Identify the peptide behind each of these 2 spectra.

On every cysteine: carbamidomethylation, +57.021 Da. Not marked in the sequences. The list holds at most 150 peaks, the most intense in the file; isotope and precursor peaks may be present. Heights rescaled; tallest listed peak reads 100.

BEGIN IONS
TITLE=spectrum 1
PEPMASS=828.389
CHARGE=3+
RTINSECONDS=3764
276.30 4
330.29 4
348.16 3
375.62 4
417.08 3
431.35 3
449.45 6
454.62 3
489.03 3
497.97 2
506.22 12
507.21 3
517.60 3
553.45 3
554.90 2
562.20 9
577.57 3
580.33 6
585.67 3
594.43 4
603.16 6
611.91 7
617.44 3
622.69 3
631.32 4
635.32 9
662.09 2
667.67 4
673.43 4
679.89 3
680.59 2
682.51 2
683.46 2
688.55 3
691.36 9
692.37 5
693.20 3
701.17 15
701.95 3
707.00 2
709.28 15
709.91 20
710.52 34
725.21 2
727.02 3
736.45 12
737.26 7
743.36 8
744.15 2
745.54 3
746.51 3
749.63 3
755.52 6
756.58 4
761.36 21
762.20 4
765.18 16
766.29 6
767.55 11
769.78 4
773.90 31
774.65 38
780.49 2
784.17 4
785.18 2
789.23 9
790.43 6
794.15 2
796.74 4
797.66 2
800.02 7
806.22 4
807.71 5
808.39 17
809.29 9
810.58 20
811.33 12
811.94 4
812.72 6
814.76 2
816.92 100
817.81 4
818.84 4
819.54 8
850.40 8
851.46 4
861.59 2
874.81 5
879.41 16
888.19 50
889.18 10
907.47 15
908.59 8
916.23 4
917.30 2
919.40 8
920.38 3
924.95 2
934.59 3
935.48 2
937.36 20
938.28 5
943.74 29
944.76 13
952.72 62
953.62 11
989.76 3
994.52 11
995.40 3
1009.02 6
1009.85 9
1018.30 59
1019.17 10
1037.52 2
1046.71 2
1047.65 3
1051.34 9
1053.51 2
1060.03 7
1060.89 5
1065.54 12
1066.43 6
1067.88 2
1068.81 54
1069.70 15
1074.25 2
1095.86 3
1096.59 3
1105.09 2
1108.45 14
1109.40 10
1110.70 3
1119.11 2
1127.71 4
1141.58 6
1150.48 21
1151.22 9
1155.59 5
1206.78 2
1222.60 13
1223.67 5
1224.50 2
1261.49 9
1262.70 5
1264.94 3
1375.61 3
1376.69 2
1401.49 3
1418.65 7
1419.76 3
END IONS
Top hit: SPYTMEVEKPVNGGSGNTEMVTR 0.99
Bonds covered: 16 of 22; Residues whose order the peaks leave open: S1-P2, P10-V11, M20-R23
Identified fragments: 816.92 = b16++; 952.72 = y18++; 1018.30 = y19++; 1068.81 = y20++; 888.19 = y17++; 773.90 = y15++; 1150.48 = y21++; 937.36 = b8; 709.91 = y14++; 808.39 = b7; 709.28 = b6; 907.47 = y8; 1108.45 = y11; 1222.60 = y12; 1065.54 = b9; 736.45 = y6; 506.22 = y4; 994.52 = y9; 1109.40 = y11 iso1; 562.20 = b5-H2O; 809.29 = b7 iso1; 789.23 = b15++; 1261.49 = b11; 635.32 = y5; 691.36 = b6-H2O; 850.40 = y7; 908.59 = y8 iso1; 919.40 = b8-H2O; 737.26 = y6 iso1; 1418.65 = y14; 1066.43 = b9 iso1; 580.33 = b5; 938.28 = b8 iso1; 1223.67 = y12 iso1; 692.37 = b6-H2O iso1; 851.46 = y7 iso1; 507.21 = y4 iso1; 348.16 = b3; 995.40 = y9 iso1; 1419.76 = y14 iso1; 1375.61 = b12; 920.38 = b8-H2O iso1; 1376.69 = b12 iso1

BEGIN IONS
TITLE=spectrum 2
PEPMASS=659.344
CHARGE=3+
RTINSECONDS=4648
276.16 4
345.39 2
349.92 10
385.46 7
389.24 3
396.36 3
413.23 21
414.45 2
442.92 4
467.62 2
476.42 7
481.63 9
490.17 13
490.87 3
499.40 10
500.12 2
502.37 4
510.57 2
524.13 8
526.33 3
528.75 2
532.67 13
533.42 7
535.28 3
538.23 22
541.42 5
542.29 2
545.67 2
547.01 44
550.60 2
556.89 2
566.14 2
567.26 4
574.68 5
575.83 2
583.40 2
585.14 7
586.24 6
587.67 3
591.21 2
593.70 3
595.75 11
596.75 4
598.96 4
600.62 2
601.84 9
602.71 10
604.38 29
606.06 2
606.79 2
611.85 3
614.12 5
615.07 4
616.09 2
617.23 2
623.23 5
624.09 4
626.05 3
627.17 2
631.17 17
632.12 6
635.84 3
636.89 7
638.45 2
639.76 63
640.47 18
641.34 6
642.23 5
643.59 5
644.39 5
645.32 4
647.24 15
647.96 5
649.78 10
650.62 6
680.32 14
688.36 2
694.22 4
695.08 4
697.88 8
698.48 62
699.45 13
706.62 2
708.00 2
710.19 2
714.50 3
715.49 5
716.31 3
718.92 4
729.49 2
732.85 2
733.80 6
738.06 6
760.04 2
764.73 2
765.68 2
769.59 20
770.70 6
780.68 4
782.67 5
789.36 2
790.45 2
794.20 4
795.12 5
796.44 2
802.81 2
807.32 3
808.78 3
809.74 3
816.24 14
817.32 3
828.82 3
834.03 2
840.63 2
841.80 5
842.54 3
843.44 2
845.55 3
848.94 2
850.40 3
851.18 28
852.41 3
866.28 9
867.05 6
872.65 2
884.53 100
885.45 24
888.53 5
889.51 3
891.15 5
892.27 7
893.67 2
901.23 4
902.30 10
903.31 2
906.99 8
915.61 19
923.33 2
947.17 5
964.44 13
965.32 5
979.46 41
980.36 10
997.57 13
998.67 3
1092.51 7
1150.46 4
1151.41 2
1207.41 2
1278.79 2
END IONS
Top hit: KANVQCDYIDAPVLLEK 0.99
Bonds covered: 10 of 16; Residues whose order the peaks leave open: K1-V4, C6-D7, P12-V13, E16-K17
Identified fragments: 884.53 = y8; 639.76 = b11++; 698.48 = y6; 547.01 = b9++; 979.46 = b8; 604.38 = b10++; 851.18 = b15++; 885.45 = y8 iso1; 538.23 = b9-NH3++ or b9-H2O++; 413.23 = b4; 769.59 = y7; 915.61 = b16++ or y16-H2O++; 816.24 = b7; 490.17 = b8++; 997.57 = y9; 699.45 = y6 iso1; 595.75 = b10-NH3++ or b10-H2O++; 349.92 = y6++; 980.36 = b8 iso1; 499.40 = y9++; 1092.51 = b9; 770.70 = y7 iso1; 541.42 = b5; 276.16 = y2; 502.37 = y4; 389.24 = y3; 998.67 = y9 iso1; 817.32 = b7 iso1; 542.29 = b5 iso1

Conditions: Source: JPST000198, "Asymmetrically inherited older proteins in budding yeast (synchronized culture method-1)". Sample: Saccharomyces cerevisiae. Sample details: material: mother cells; treatment: alpha-factor synchronization; time: one cell cycle after G1 release; fraction: fraction 5. The sample was digested using trypsin. The mass spectrometer used for acquisition was LTQ Orbitrap. Fragment m/z values are accurate only to about 0.5.